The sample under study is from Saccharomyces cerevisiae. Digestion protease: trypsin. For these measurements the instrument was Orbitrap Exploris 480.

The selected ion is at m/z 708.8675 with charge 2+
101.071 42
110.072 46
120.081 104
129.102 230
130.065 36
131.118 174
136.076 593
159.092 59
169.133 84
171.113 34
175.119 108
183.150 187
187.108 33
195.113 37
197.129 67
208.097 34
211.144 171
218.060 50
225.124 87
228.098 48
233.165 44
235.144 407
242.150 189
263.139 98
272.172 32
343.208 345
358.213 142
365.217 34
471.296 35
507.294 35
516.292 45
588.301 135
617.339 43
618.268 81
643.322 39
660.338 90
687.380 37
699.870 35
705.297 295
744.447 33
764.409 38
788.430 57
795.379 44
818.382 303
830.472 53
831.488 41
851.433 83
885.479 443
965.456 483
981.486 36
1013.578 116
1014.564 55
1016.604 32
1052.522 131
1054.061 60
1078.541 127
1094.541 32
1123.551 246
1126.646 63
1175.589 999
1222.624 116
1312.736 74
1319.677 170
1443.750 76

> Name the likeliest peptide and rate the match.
{"IQPLFISC[Carbamidomethyl]DPAR": "99%"}

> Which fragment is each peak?
y(1) +R = 175.119; y(3) +PA = 343.208; y(5) +C[Carbamidomethyl]D = 618.268; y(6) +S = 705.297; y(7) +I = 818.382; y(8) +F = 965.456; y(9) +L = 1078.541; y(10) +P = 1175.589; y(10)^2 = 588.301; b(2) +IQ = 242.150; y(11)-18^2 = 643.322; b(2)-17 = 225.124; prec-18^2 = 699.870; int. PL-28 = 183.150; int. PL = 211.144; int. PLF = 358.213; int. PLFI = 471.296; imm Q = 101.071; imm F = 120.081
Likely interfering peptide: YVGC[Carbamidomethyl]TGSPAGSHTIMWLKPTVNEVAR [z=4] - b(2) = 263.139; y(6) = 687.380; y(7) = 788.430; y(8) = 885.479; y(9) = 1013.578; y(11) = 1312.736